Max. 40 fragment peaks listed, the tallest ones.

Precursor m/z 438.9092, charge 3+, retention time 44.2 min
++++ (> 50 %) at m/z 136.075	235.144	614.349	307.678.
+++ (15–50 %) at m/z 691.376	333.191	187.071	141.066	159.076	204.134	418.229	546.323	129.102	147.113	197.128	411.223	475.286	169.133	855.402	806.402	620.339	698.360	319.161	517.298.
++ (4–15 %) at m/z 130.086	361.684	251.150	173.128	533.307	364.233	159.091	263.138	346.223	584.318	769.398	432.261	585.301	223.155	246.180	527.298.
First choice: HLLYGGGAAGATVK - 0.99
Ion assignments: 136.075 immonium Y, 546.323 y6, 129.102 y1-18, 147.113 y1, 475.286 y5, 698.360 b7, 130.086 y1-17, 251.150 b2, 364.233 b3, 346.223 b3-18, 584.318 b5, 769.398 b8, 223.155 a2, 246.180 y2, 527.298 b4

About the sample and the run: The biological source of the sample is Marchantia polymorpha. Enzyme used for proteolysis: trypsin. Setup: Orbitrap Exploris 480, HCD.